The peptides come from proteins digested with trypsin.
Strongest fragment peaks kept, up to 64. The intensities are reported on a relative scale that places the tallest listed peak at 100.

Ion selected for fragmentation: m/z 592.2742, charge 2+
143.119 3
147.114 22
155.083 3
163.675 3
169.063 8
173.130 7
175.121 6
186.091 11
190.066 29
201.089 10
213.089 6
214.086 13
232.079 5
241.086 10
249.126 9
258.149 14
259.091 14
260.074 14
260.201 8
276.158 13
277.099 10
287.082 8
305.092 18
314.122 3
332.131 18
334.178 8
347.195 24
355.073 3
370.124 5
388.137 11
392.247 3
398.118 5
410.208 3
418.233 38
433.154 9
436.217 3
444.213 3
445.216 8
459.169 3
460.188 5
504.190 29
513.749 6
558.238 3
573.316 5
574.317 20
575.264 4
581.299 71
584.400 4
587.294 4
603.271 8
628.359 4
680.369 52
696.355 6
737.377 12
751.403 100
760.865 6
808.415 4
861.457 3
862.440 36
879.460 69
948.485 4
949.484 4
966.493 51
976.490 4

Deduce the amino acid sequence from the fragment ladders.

In neutral form, the 2+ precursor at m/z 592.2742 has a mass of 1182.534 Da.

With water plus a proton (19.018) as the starting point, the y ladder from the C-terminus reads:
y1 147.114: +128.096 = K
y2 276.158: +129.044 = E
y3 347.195: +71.037 = A
y4 418.233: +71.038 = A
y5 581.299: +163.066 = Y
y6 680.369: +99.070 = V
y7 751.403: +71.034 = A
y8 879.460: +128.057 = Q
y9 966.493: +87.033 = S
Gap from the last y ion to MH+: 217.05 = C(+57.02) with the terminal +57.02

b series, read from the N-terminus, beginning at a proton (1.007):
b ion 305.092: +304.085 = a stretch that the mass alone does not identify
b ion 433.154: +128.062 = Q
b ion 504.190: +71.036 = A

The spectrum matches (+57.02)-C(+57.02)SQAVYAAEK, whose calculated mass is 1182.534 Da.

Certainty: 90%
Matched peaks: {"y1+": 147.114, "a1+": 190.066, "int(AE)": 201.089, "y2-H2O+": 258.149, "y2+": 276.158, "a2+": 277.099, "b2-H2O+": 287.082, "b2+": 305.092, "int(AVY)": 334.178, "y3+": 347.195, "y4+": 418.233, "b3+": 433.154, "b4+": 504.190, "y5+": 581.299, "y6+": 680.369, "y7+": 751.403, "y8-H2O+": 861.457, "y8-NH3+": 862.440, "y8+": 879.460, "y9-H2O+": 948.485, "y9-NH3+": 949.484, "y9+": 966.493}